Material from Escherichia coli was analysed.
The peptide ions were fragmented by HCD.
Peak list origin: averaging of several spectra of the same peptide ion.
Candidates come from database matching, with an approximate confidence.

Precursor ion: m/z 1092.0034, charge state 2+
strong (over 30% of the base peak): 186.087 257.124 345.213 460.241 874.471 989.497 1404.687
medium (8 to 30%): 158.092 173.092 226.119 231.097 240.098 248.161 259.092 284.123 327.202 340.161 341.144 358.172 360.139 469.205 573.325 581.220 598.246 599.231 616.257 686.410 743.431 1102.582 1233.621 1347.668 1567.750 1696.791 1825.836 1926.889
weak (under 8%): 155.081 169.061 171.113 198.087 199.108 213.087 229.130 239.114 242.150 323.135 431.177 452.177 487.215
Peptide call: NAATEEYGNMIDMGILDPTK
Conf.: very strong, 99%
Molecular formula: C92H147N23O34S2 | Share of listed intensity explained: 93% | Bonds covered: 17 of 19 | Protein: Chaperonin GroEL (groEL, P0A6F5) | Species: Escherichia coli | Stretches of unproven order: N1-A2, T19-K20
Assignments:
345.213	y3
186.087	b2
1404.687	y13
257.124	b3
989.497	y9
460.241	y4
874.471	y8
1567.750	y14
743.431	y7
1102.582	y10
573.325	y5
158.092	a2
358.172	b4
340.161	b4-18
1233.621	y11
360.139	TEE internal
469.205	b5-18
1347.668	y12
231.097	TE internal
616.257	b6
341.144	b4-17
1696.791	y15
240.098	b3-17
598.246	b6-18
248.161	y2
173.092	AT internal
1926.889	y17
1825.836	y16
327.202	y3-18
259.092	EE internal
599.231	b6-17
686.410	y6
199.108	PT internal
213.087	DP internal
487.215	b5
171.113	GI internal
169.061	b2-17
431.177	ATEE internal
229.130	a3
155.081	AT-18 internal
239.114	b3-18